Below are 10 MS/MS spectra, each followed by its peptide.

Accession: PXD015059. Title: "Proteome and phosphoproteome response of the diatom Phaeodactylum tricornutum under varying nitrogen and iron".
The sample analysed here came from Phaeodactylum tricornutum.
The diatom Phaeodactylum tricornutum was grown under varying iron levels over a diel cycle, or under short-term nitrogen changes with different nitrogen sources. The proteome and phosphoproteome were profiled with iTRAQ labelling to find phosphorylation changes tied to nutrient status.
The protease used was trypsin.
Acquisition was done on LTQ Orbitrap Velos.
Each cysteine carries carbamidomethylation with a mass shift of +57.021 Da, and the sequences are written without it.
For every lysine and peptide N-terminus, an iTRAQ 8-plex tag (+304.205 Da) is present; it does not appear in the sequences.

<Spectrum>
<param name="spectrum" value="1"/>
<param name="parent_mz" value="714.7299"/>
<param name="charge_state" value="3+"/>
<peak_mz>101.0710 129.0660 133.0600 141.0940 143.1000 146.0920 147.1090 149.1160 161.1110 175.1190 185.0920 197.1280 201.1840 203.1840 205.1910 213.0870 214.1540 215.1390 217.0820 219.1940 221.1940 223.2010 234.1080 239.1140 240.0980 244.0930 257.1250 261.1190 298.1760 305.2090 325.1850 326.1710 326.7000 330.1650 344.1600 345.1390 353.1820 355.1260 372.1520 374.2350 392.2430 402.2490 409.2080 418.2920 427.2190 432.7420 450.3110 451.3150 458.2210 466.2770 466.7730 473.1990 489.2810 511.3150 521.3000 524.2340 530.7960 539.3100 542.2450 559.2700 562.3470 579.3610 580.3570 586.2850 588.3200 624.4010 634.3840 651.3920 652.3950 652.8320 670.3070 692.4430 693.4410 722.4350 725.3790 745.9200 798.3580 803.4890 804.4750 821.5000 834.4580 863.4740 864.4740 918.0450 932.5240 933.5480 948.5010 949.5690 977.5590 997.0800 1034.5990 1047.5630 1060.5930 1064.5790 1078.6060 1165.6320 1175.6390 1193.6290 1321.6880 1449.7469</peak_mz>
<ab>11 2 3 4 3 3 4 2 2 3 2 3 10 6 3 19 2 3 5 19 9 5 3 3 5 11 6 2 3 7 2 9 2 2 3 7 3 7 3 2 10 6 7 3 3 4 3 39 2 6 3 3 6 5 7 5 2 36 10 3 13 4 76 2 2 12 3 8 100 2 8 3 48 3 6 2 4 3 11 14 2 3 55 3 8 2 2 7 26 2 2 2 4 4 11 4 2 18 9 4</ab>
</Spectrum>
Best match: SFLPDLTDQQIEK, probability 0.99
PTMs: only the fixed ones
Formula: C82[13C]14H156N22[15N]2O30
Organism: Phaeodactylum tricornutum
Observed mass: 2141.168 Da
Termini: one end was not made by the enzyme
Order taken from the database: P4-D5
Fragment matches: 101.0710 (imm. Q); 185.0920 (int(PD-CO)); 197.1280 (int(LT-H2O)); 213.0870 (int(PD)); 215.1390 (int(LT)); 217.0820 (int(TD)); 244.0930 (int(DQ)); 257.1250 (int(QQ)); 305.2090 (tag ion); 326.1710 (int(LPD)); 330.1650 (int(DLT)); 345.1390 (int(TDQ)); 372.1520 (int(DQQ)); 392.2430 (b1+); 402.2490 (y4-H2O++); 427.2190 (int(PDLT)); 451.3150 (y1+); 458.2210 (int(LTDQ)); 466.2770 (y5-H2O++); 466.7730 (y5-NH3++); 473.1990 (int(TDQQ)); 511.3150 (a2+); 521.3000 (b2-H2O+); 539.3100 (b2+); 542.2450 (int(PDLTD)); 562.3470 (y2-H2O+); 580.3570 (y2+); 624.4010 (a3+); 634.3840 (b3-H2O+); 652.3950 (b3+); 693.4410 (y3+); 803.4890 (y4-H2O+); 804.4750 (y4-NH3+); 821.5000 (y4+); 864.4740 (b5+); 932.5240 (y5-NH3+); 977.5590 (b6+); 1047.5630 (y6-NH3+); 1060.5930 (b7-H2O+); 1064.5790 (y6+); 1078.6060 (b7+); 1165.6320 (y7+); 1193.6290 (b8+); 1321.6880 (b9+); 1449.7469 (b10+)

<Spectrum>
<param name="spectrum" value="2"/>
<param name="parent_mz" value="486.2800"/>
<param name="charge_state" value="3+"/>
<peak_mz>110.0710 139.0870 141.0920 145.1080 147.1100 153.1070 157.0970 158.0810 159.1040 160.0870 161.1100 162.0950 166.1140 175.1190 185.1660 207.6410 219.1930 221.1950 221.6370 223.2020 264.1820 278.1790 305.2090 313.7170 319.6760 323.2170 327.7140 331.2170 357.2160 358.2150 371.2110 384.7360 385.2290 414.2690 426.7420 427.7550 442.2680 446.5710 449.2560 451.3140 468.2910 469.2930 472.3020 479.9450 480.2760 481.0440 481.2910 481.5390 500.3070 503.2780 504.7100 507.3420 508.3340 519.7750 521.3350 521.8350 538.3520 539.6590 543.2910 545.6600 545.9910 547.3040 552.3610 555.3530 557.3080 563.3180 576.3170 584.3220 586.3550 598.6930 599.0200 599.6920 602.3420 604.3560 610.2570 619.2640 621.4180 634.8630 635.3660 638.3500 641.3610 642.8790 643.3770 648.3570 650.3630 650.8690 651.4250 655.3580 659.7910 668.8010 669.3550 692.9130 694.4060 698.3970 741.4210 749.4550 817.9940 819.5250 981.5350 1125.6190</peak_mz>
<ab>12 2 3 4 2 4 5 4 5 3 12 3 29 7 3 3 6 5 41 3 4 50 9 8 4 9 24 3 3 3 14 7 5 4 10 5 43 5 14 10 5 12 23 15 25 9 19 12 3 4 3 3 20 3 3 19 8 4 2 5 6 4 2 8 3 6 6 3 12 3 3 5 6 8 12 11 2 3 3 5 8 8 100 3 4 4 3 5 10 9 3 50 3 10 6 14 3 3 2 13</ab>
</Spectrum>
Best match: LGEHIVGDRR picked at isotope +1, probability 0.99
PTMs: only the fixed ones
Formula: C55[13C]7H106N21[15N]O18
Organism: Phaeodactylum tricornutum
Observed mass: 1455.818 Da (M+1 peak)
Order taken from the database: G7-D8
Fragment matches: 110.0710 (imm. H); 166.1140 (y2++); 175.1190 (y1+); 331.2170 (y2+); 358.2150 (y6++); 371.2110 (b4++); 426.7420 (y7++); 427.7550 (b5++); 468.2910 (b6-H2O++); 479.9450 (precursor-H2O+++); 480.2760 (precursor-NH3+++); 503.2780 (y4+); 519.7750 (y9++); 563.3180 (b8++); 584.3220 (y5-H2O+); 586.3550 (b3-H2O+); 602.3420 (y5+); 604.3560 (b3+); 641.3610 (b9++); 698.3970 (y6-NH3+); 741.4210 (b4+); 981.5350 (y8+); 1125.6190 (b8+)

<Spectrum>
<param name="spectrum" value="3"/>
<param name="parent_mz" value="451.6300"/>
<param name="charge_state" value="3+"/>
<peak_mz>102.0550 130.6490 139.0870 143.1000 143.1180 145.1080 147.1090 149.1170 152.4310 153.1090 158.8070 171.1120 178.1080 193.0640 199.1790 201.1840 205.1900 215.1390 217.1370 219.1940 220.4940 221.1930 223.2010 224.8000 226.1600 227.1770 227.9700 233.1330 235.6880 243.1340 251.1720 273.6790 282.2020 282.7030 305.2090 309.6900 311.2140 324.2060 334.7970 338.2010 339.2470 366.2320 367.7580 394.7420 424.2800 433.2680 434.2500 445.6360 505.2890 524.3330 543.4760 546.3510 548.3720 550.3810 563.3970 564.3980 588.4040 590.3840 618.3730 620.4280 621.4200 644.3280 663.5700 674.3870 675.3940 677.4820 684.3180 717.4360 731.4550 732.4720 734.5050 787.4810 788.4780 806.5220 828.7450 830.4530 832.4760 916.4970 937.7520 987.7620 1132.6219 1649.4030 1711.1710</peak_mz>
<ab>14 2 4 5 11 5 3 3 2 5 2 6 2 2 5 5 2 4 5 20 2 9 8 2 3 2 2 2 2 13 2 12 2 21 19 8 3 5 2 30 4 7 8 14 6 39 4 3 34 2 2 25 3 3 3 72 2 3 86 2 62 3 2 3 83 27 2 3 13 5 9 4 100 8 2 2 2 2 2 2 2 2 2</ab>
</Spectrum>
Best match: EALIGIK picked at isotope +1, probability 0.99
PTMs: only the fixed ones
Formula: C48[13C]14H110N14[15N]2O16
Organism: Phaeodactylum tricornutum
Observed mass: 1351.868 Da (M+1 peak)
Order taken from the database: none
Fragment matches: 102.0550 (imm. E); 143.1180 (int(IG-CO)); 171.1120 (int(IG)); 226.1600 (y1++); 282.7030 (y2++); 305.2090 (tag ion); 311.2140 (y3++); 367.7580 (y4++); 434.2500 (b1+); 505.2890 (b2+); 564.3980 (y2+); 590.3840 (a3+); 618.3730 (b3+); 621.4200 (y3+); 731.4550 (b4+); 734.5050 (y4+); 788.4780 (b5+)

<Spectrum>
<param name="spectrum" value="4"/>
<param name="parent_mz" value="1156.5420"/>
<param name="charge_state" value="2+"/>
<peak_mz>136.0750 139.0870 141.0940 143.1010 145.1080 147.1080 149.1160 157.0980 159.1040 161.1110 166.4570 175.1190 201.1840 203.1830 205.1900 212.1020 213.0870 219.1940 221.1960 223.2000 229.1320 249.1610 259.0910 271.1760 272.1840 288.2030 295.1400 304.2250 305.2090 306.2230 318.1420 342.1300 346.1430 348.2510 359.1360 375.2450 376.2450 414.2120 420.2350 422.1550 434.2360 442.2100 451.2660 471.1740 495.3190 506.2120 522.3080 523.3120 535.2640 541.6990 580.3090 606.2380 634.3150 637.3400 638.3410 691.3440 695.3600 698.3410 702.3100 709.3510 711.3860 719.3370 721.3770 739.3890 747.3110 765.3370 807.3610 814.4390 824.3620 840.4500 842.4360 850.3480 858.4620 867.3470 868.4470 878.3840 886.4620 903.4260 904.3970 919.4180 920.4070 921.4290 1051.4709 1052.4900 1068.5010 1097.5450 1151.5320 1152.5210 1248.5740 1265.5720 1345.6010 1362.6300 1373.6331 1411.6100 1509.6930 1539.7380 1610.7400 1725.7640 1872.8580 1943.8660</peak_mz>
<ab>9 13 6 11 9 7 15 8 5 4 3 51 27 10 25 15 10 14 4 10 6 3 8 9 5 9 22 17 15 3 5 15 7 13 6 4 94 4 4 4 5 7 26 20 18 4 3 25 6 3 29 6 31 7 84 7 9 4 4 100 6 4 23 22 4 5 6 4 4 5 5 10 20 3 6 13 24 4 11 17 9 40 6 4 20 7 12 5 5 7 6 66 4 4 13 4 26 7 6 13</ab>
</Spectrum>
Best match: AFDTFPNM[+15.9949]FPDEQ[+0.9840]YLR, probability 0.98
PTMs: oxidation on M8 and deamidation on Q13
Formula: C99[13C]7H150N23[15N]O32S
Organism: Phaeodactylum tricornutum
Observed mass: 2311.069 Da
Order taken from the database: P6-N7, P10-D11
Fragment matches: 136.0750 (imm. Y); 175.1190 (y1+); 212.1020 (int(PN)); 213.0870 (int(PD)); 259.0910 (int(EQ[+0.9840])); 271.1760 (y2-NH3+); 288.2030 (y2+); 342.1300 (int(PDE)); 348.2510 (a1+); 359.1360 (int(PNM[+15.9949])); 376.2450 (b1+); 422.1550 (int(EQ[+0.9840]Y)); 434.2360 (y3-NH3+); 451.2660 (y3+); 471.1740 (int(PDEQ[+0.9840])); 495.3190 (a2+); 523.3120 (b2+); 580.3090 (y4+); 638.3410 (b3+); 691.3440 (y5-H2O+); 709.3510 (y5+); 721.3770 (b4-H2O+); 739.3890 (b4+); 807.3610 (y6-NH3+); 858.4620 (a5+); 868.4470 (b5-H2O+); 886.4620 (b5+); 903.4260 (y7-H2O+); 904.3970 (y7-NH3+); 921.4290 (y7+); 1051.4709 (y8-NH3+); 1068.5010 (y8+); 1097.5450 (b7+); 1151.5320 (y9-CH4SO+); 1265.5720 (y10-CH4SO+); 1362.6300 (y11-CH4SO+); 1373.6331 (b9-H2O+); 1509.6930 (y12-CH4SO+); 1539.7380 (b11-CH4SO+); 1610.7400 (y13-CH4SO+); 1725.7640 (y14-CH4SO+)

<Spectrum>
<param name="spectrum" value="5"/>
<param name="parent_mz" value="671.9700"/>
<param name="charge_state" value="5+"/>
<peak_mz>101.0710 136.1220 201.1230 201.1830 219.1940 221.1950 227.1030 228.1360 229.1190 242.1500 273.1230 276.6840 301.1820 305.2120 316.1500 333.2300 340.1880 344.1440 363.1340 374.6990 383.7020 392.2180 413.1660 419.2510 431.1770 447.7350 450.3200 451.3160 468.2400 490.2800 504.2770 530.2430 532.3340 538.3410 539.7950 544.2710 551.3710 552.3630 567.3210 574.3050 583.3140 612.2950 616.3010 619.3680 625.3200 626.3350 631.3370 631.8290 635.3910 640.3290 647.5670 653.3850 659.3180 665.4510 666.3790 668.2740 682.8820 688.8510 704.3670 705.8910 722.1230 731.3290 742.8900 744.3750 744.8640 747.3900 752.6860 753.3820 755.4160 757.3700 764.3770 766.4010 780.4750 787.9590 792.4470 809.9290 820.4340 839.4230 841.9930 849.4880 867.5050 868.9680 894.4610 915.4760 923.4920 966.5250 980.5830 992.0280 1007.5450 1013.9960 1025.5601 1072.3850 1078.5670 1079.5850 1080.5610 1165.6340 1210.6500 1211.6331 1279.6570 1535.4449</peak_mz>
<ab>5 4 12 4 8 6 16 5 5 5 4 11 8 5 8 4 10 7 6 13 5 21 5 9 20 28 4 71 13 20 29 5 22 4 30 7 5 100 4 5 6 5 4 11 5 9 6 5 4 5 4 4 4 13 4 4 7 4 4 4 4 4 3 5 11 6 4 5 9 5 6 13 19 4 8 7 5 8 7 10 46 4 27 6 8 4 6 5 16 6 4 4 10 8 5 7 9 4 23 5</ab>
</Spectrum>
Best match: NISM[+15.9949]QIASNPEIQVVSLDDISDLTK picked at isotope +1, probability 0.98
PTMs: oxidation on M4
Formula: C130[13C]14H244N36[15N]2O50S
Organism: Phaeodactylum tricornutum
Observed mass: 3354.814 Da (M+1 peak)
Order taken from the database: P10-I12, Q13-V14, S16-L17
Fragment matches: 101.0710 (imm. Q); 201.1230 (int(IS)); 227.1030 (int(PE)); 229.1190 (int(LD)); 242.1500 (int(QI)); 276.6840 (y2++); 305.2120 (tag ion); 316.1500 (int(SLD)); 333.2300 (y3++); 340.1880 (int(PEI)); 344.1440 (int(LDD)); 363.1340 (int(SM[+15.9949]Q)); 419.2510 (b1+); 431.1770 (int(SLDD)); 451.3160 (y1+); 468.2400 (int(PEIQ)); 532.3340 (b2+); 539.7950 (y7-NH3++); 552.3630 (y2+); 619.3680 (b3+); 665.4510 (y3+); 666.3790 (int(PEIQVV)); 705.8910 (y10++); 755.4160 (y11++); 766.4010 (b4+); 780.4750 (y4+); 849.4880 (y5-H2O+); 867.5050 (y5+); 868.9680 (y13++); 894.4610 (b5+); 980.5830 (y6+); 1007.5450 (b6+); 1078.5670 (b7+); 1165.6340 (b8+); 1210.6500 (y8+); 1279.6570 (b9+)

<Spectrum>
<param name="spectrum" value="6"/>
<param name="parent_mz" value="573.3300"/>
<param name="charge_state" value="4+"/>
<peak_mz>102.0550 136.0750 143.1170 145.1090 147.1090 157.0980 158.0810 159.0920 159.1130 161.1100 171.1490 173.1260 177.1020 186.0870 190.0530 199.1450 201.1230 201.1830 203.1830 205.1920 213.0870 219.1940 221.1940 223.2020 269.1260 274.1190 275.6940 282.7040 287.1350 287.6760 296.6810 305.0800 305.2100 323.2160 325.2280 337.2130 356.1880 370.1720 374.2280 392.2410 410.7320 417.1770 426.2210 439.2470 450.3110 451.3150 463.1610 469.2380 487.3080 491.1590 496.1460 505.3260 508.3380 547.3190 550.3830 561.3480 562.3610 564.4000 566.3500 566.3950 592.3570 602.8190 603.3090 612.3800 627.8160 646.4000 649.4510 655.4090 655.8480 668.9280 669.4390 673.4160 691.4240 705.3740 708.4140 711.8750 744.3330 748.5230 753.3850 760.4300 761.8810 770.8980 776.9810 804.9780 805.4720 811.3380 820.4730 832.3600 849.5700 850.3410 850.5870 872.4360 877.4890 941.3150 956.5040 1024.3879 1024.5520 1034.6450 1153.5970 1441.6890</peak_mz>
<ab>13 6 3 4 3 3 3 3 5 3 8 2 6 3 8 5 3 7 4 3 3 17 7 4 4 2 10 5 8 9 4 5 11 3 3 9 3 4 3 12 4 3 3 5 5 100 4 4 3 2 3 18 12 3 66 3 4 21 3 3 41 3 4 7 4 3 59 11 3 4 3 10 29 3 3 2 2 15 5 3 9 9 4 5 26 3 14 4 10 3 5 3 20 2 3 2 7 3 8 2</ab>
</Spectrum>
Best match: SISVEGFETGQTVVVK picked at isotope +2, probability 0.99
PTMs: only the fixed ones
Formula: C88[13C]14H170N24[15N]2O32
Organism: Phaeodactylum tricornutum
Observed mass: 2289.291 Da (M+2 peak)
Order taken from the database: G10-Q11
Fragment matches: 102.0550 (imm. E); 171.1490 (int(VV-CO)); 173.1260 (int(IS-CO)); 186.0870 (int(GQ)); 199.1450 (int(VV)); 201.1230 (int(IS)); 275.6940 (y2++); 287.1350 (int(TGQ)); 305.2100 (tag ion); 325.2280 (y3++); 392.2410 (b1+); 451.3150 (y1+); 505.3260 (b2+); 550.3830 (y2+); 592.3570 (b3+); 649.4510 (y3+); 673.4160 (b4-H2O+); 691.4240 (b4+); 748.5230 (y4+); 820.4730 (b5+); 849.5700 (y5+); 877.4890 (b6+); 1024.5520 (b7+); 1034.6450 (y7+); 1153.5970 (b8+)

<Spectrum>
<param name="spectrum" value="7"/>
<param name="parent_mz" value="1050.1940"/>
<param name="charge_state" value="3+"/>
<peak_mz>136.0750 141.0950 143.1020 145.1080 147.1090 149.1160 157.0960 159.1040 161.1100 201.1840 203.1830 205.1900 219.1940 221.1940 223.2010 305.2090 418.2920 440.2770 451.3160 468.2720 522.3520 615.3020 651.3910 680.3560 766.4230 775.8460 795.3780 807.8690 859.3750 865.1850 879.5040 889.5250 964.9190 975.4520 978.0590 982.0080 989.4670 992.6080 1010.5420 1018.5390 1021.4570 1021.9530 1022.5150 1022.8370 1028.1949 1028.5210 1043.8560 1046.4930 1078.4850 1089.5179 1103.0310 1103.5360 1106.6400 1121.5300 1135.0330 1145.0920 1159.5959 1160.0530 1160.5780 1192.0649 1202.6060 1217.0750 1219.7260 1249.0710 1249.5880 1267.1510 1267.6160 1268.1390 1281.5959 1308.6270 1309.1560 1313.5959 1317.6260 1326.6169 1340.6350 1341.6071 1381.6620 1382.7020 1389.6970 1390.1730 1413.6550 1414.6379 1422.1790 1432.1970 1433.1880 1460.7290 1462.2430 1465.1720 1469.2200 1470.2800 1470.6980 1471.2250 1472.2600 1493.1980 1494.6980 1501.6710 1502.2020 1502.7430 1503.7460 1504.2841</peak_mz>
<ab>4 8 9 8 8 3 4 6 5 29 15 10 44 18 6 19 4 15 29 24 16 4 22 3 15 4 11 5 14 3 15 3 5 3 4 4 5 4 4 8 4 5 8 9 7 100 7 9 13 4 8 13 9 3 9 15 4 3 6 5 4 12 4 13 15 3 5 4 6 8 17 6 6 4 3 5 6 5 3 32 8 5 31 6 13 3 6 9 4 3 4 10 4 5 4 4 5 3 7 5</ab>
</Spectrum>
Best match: YM[+15.9949]EDYYTGRDQWLNIIDEAK picked at isotope +1, probability 0.99
PTMs: oxidation on M2
Formula: C127[13C]14H211N33[15N]2O44S
Organism: Phaeodactylum tricornutum
Observed mass: 3147.560 Da (M+1 peak)
Order taken from the database: T7-D10, Q11-W12
Fragment matches: 136.0750 (imm. Y); 305.2090 (tag ion); 440.2770 (a1+); 451.3160 (y1+); 468.2720 (b1+); 522.3520 (y2+); 615.3020 (b2+); 651.3910 (y3+); 680.3560 (b3-CH4SO+); 766.4230 (y4+); 795.3780 (b4-CH4SO+); 807.8690 (b10++); 859.3750 (b4+); 879.5040 (y5+); 964.9190 (b12++); 982.0080 (y14++); 992.6080 (y6+); 1021.4570 (b13++); 1021.9530 (b13++ M+1); 1028.5210 (precursor-CH4SO+++); 1043.8560 (precursor-H2O+++); 1078.4850 (b14++); 1106.6400 (y7+); 1135.0330 (b15++); 1145.0920 (y16++); 1202.6060 (y17++); 1219.7260 (y8+); 1249.0710 (b17++); 1267.1510 (y18++); 1313.5959 (b18++); 1340.6350 (y19++)

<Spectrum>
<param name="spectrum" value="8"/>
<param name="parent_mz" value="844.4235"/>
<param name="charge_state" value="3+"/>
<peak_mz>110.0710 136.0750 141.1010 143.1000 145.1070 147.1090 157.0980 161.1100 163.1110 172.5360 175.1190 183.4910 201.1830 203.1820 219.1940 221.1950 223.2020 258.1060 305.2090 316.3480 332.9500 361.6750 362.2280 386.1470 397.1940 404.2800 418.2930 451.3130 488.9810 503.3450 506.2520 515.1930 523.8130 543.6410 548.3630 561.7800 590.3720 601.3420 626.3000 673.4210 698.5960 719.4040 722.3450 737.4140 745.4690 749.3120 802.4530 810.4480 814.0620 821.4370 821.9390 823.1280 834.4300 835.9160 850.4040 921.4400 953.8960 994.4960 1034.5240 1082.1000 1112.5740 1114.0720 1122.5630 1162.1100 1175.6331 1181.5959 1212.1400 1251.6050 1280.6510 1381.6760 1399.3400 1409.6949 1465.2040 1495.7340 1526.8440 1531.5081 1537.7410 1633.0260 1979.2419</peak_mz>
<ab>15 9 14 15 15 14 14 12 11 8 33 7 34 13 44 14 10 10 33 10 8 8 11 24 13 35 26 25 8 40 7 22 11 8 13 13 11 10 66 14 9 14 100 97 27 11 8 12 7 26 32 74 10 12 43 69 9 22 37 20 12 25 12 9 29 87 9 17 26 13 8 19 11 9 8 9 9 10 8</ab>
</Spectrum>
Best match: VVSM[+15.9949]PCQEVFLAQPASYQ[+0.9840]R, probability 0.95
PTMs: oxidation on M4 and deamidation on Q18
Formula: C104[13C]7H175N28[15N]O34S2
Organism: Phaeodactylum tricornutum
Observed mass: 2530.249 Da
Order taken from the database: P5-C6, P14-Q18
Fragment matches: 136.0750 (imm. Y); 175.1190 (y1+); 258.1060 (int(QE)); 305.2090 (tag ion); 361.6750 (y6++); 386.1470 (int(PCQ)); 404.2800 (b1+); 503.3450 (b2+); 515.1930 (int(PCQE)); 590.3720 (b3+); 673.4210 (b4-CH4SO+); 719.4040 (b4-H2O+); 722.3450 (y6+); 737.4140 (b4+); 850.4040 (y7+); 921.4400 (y8+); 994.4960 (b6+); 1034.5240 (y9+); 1122.5630 (b7+); 1181.5959 (y10+); 1251.6050 (b8+); 1280.6510 (y11+); 1409.6949 (y12+); 1537.7410 (y13+)

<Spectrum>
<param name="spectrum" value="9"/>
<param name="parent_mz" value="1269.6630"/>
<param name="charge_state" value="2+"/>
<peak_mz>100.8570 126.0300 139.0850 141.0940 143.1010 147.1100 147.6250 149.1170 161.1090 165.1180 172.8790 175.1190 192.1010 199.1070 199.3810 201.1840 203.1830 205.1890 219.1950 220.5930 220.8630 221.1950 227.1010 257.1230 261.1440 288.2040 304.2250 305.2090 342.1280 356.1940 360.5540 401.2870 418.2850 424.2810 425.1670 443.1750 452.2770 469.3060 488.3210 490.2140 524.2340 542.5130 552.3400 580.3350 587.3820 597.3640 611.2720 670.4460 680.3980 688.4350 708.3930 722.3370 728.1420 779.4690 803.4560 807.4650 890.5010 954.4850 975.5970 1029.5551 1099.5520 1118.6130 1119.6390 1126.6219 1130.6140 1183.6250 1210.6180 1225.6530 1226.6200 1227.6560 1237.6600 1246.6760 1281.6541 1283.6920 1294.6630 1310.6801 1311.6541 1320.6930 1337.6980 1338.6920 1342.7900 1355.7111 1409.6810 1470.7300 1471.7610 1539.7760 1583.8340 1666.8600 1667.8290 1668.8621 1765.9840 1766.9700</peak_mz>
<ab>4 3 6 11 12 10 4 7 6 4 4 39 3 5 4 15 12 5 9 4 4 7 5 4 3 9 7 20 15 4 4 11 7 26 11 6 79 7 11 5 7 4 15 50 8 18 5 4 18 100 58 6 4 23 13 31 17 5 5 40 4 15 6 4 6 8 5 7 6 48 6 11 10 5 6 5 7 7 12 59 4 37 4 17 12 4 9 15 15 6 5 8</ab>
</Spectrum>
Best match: FQQVM[+15.9949]IDQPTPEDTVSILR picked at isotope +1, probability 0.99
PTMs: oxidation on M5
Formula: C104[13C]7H181N28[15N]O36S
Organism: Phaeodactylum tricornutum
Observed mass: 2537.311 Da (M+1 peak)
Order taken from the database: P11-E12
Fragment matches: 175.1190 (y1+); 199.1070 (int(PT)); 227.1010 (int(PE)); 257.1230 (int(QQ)); 288.2040 (y2+); 342.1280 (int(PED)); 356.1940 (int(QQV)); 401.2870 (y3+); 424.2810 (a1+); 443.1750 (int(TPED)); 452.2770 (b1+); 488.3210 (y4+); 552.3400 (a2+); 580.3350 (b2+); 587.3820 (y5+); 680.3980 (a3+); 688.4350 (y6+); 708.3930 (b3+); 779.4690 (a4+); 803.4560 (y7+); 807.4650 (b4+); 890.5010 (b5-CH4SO+); 954.4850 (b5+); 1029.5551 (y9+); 1118.6130 (b7-CH4SO+); 1130.6140 (y10+); 1210.6180 (y11-NH3+); 1227.6560 (y11+); 1246.6760 (b8-CH4SO+); 1310.6801 (b8+); 1337.6980 (y12-H2O+); 1338.6920 (y12-NH3+); 1355.7111 (y12+); 1470.7300 (y13+); 1583.8340 (y14+); 1666.8600 (y15-CH4SO+)

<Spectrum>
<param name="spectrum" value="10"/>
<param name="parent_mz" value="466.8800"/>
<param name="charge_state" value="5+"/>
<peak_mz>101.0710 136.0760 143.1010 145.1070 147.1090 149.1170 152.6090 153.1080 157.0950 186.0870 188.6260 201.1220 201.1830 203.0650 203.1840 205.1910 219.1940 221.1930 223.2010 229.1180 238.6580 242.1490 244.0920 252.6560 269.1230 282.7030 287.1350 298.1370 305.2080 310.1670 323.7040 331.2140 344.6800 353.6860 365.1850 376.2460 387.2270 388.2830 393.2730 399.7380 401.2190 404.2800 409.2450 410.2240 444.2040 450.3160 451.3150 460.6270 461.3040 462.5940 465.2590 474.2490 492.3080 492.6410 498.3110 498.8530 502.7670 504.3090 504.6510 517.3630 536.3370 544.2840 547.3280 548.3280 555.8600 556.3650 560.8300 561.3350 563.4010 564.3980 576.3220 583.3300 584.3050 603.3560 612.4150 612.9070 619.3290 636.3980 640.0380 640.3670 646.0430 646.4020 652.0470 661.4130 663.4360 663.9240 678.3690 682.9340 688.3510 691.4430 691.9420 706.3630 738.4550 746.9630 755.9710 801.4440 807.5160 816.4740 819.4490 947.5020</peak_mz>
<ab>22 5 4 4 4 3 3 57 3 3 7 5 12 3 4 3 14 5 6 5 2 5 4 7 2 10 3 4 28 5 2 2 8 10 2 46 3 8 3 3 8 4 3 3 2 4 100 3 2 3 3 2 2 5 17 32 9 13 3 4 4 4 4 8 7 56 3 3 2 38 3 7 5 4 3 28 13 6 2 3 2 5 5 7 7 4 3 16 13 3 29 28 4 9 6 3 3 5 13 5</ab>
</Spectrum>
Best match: AQDSLQGTLDKLK picked at isotope +1, probability 0.99
PTMs: only the fixed ones
Formula: C81[13C]21H177N26[15N]3O31
Organism: Phaeodactylum tricornutum
Observed mass: 2329.364 Da (M+1 peak)
Order taken from the database: none
Fragment matches: 101.0710 (imm. Q); 186.0870 (int(QG)); 201.1220 (int(SL)); 203.0650 (int(DS)); 229.1180 (int(LD)); 242.1490 (int(LQ)); 244.0920 (int(QD)); 269.1230 (int(QGT-H2O)); 282.7030 (y2++); 287.1350 (int(QGT)); 305.2080 (tag ion); 376.2460 (b1+); 444.2040 (int(QDSL)); 451.3150 (y1+); 498.8530 (y3++); 504.3090 (b2+); 548.3280 (int(DK)); 556.3650 (y4++); 564.3980 (y2+); 612.9070 (y5++); 619.3290 (b3+); 652.0470 (y12+++); 661.4130 (int(LDK)); 663.4360 (y6++); 678.3690 (a4+); 682.9340 (y7-H2O++); 688.3510 (b4-H2O+); 691.9420 (y7++); 706.3630 (b4+); 746.9630 (y8-H2O++); 755.9710 (y8++); 801.4440 (b5-H2O+); 819.4490 (b5+); 947.5020 (b6+)